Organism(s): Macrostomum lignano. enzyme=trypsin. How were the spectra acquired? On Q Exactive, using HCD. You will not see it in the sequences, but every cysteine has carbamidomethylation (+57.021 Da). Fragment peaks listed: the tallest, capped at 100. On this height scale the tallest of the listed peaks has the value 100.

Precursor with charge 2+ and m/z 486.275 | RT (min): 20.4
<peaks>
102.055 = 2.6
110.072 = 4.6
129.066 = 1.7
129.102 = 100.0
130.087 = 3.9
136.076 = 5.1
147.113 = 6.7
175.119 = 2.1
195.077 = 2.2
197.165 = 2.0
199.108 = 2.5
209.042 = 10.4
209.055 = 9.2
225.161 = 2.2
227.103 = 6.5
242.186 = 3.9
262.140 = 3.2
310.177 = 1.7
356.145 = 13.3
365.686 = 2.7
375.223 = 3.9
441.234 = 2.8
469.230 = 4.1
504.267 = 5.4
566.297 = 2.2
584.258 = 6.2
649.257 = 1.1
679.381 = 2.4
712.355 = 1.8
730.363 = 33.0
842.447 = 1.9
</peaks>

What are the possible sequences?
{"LKPEEIDK": "99%"}

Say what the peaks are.
147.113 (y1 +K); 262.140 (y2 +D); 375.223 (y3 +I); 504.267 (y4 +E); 730.363 (y6 +PE); 365.686 (y6^2); 242.186 (b2 +LK); 129.102 (y1-H2O); 130.087 (y1-NH3); 712.355 (y6-H2O); 225.161 (b2-NH3); 356.145 (int(PEE)); 469.230 (int(PEEI)); 584.258 (int(PEEID)); 102.055 (Imm-E)

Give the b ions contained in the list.
b2.

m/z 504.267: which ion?
The signal at m/z 504.267 corresponds to y4, namely the last 4 residues (EIDK), charge 1+.